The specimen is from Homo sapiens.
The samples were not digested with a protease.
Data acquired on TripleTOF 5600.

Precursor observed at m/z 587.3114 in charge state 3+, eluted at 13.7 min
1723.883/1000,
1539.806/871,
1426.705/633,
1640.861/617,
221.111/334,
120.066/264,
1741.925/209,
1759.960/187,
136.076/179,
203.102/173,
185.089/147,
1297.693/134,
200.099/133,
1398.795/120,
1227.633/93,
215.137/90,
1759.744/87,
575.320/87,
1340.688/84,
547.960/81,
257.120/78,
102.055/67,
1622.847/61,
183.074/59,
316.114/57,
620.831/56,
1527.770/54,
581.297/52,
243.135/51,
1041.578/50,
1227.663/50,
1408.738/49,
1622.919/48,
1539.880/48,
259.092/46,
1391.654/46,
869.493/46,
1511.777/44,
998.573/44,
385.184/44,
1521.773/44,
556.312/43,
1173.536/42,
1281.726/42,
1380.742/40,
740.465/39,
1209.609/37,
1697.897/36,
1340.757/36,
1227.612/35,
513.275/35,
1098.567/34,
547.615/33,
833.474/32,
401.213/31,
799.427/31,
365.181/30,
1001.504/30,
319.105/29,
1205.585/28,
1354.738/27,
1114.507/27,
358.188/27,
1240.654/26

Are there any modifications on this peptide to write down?
None to report.

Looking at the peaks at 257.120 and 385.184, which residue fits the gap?
The residue mass of glutamine (Q) is 128.059, which matches the gap of 128.064.

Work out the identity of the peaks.
y_1-18 at 102.055, y_1 at 120.066, b_2-17 at 183.074, b_2 at 200.099, y_2-18 at 203.102, int IT at 215.137, y_2 at 221.111, int EL at 243.135, b_3 at 257.120, int EE at 259.092, int EGE at 316.114, b_4 at 385.184, b_5 at 513.275, b_10(2+) at 556.312, parent-18(3+) at 581.297, b_11(2+) at 620.831, b_7 at 740.465, b_8 at 869.493, b_11 at 1240.654, b_12 at 1297.693, b_13-18 at 1408.738, b_13 at 1426.705, b_14-18 at 1521.773, b_14 at 1539.806, b_15-18 at 1622.847, b_15 at 1640.861

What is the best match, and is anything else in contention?
AQGQKKVEELEGEITT, 0.99

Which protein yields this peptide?
Bone marrow stromal antigen 2 (BST2, Q10589), residues 107 to 122.

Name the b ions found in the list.
b2, b3, b4, b5, b7, b8, b10, b11, b12, b13, b14 and b15.

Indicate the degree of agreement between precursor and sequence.
The expected m/z is 587.3073, making the error +7.0 ppm.